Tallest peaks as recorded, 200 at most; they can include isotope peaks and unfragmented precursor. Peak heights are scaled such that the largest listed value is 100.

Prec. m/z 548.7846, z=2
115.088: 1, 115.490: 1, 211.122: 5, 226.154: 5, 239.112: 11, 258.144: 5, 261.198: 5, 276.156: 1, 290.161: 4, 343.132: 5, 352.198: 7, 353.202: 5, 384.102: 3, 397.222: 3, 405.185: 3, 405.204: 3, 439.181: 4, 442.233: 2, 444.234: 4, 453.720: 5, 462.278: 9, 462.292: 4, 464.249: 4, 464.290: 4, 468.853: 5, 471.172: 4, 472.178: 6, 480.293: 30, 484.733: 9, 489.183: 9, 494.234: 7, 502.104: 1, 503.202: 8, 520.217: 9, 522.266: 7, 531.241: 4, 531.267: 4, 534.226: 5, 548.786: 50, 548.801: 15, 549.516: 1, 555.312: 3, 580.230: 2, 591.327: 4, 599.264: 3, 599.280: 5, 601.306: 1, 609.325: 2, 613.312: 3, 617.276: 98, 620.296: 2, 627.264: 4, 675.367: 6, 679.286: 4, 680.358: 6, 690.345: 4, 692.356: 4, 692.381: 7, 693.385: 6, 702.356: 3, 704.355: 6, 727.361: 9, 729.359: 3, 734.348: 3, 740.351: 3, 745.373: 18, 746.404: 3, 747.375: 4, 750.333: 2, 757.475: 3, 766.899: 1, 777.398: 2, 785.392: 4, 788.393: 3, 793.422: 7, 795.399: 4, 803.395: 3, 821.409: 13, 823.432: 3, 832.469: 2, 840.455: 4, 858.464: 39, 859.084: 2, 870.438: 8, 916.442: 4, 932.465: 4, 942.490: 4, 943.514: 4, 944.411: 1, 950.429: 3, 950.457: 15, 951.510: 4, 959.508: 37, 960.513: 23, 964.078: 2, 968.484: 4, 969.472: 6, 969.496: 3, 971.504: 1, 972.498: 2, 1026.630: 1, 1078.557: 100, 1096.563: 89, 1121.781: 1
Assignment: HTLKPDEEK
Estimated probability: 99%
Alternatives: none
Chemical formula: C47H77N13O17; Calculated mass: 1095.5560 Da; Precursor error: -1.3 ppm; Explained intensity: 59%; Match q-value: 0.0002; Neutral mass: 1095.555 Da
Assignments: 211.122 a2, 226.154 internal-KP, 239.112 b2, 258.144 y2-H2O, 276.156 y2, 352.198 b3, 405.204 y3, 462.278 b4-H2O, 471.172 internal-PDEE, 480.293 b4, 503.202 y4-NH3, 520.217 y4, 548.786 parent^2, 599.264 y5-H2O, 617.276 y5, 692.381 b6, 693.385 b6 isotope, 727.361 y6-H2O, 745.373 y6, 793.422 a7, 803.395 b7-H2O, 821.409 b7, 840.455 y7-H2O, 858.464 y7, 932.465 b8-H2O, 942.490 y8-NH3, 950.457 b8, 959.508 y8, 960.513 y8 isotope, 1096.563 parent

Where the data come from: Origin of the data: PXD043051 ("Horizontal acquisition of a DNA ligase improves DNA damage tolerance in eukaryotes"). Origin (species): Adineta vaga. Sample details: material: whole animal soluble protein extract. enzyme=trypsin. Instrument of acquisition: timsTOF Pro.